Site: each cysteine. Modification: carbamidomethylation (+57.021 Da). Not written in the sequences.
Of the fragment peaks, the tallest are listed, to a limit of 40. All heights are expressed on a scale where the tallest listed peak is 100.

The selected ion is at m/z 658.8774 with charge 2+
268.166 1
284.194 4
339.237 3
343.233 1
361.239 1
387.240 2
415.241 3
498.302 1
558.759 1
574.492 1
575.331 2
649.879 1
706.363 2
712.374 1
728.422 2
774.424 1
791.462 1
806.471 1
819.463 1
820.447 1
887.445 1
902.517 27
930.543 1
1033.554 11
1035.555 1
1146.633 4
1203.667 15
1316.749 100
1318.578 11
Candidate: IGIMPGHIHK(+86.04)K, 85%; or another sequence or form, 15%
Modified residues: hydroxyisobutyrylation on K10; Molecular formula: C60H101N17O14S; Calculated monoisotopic mass: 1315.7435 Da; Precursor error: -2.4 ppm; Explained intensity: 85%; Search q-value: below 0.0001; Source protein: Succinate--CoA ligase [ADP/GDP-forming] subunit alpha, mitochondrial (Suclg1, Q9WUM5); Position in protein: 183-193; Order taken from the database: P5-H7, K10-K11
Assigned peaks:
precursor: 1316.749
y7: 902.517
y10: 1203.667
y8: 1033.554
b3: 284.194
y9: 1146.633
b4: 415.241
b7: 706.363
a4: 387.240
b8: 819.463
y3: 498.302
y2-H2O: 343.233
y2: 361.239
precursor-H2O++: 649.879

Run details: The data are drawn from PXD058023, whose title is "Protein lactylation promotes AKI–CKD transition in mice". Material from Mus musculus was analysed. The sample: material: kidney. Protein cleavage by trypsin. Instrument of acquisition: timsTOF Pro. The software merged each recognised isotope cluster into one peak at charge 1.